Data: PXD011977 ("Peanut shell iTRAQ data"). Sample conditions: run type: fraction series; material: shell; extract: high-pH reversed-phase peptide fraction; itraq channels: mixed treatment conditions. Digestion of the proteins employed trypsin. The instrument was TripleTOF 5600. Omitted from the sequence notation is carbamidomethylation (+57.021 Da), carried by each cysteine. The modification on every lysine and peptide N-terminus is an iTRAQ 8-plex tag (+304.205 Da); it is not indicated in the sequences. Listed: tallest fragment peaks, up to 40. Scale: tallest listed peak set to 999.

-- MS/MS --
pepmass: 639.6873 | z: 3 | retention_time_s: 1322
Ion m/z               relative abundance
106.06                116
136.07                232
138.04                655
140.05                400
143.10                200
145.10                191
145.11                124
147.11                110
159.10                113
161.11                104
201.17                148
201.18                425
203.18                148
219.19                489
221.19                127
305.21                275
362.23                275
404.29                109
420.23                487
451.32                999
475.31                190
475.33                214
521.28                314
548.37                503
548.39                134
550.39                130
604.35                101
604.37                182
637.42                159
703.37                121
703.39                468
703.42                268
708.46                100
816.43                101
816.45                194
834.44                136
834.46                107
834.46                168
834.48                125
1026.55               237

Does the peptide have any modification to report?
Yes; oxidation on M4.

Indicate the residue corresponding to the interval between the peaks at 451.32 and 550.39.
The gap is 99.07, which matches valine (V), residue mass 99.07.

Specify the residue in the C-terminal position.
The residue is lysine (K).

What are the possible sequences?
GIEM[Oxidation]LYQDPVK
Confidence in the match: 0.98

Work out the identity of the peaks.
136.07 Imm-Y | 305.21 whole tag | 362.23 b1 | 451.32 y1 | 475.31 b2 | 550.39 y2 | 604.37 b3

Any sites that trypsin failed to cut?
Zero.

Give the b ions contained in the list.
b1, b2 and b3.

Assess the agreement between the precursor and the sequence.
Error -7.2 ppm vs. calculated m/z 639.6919.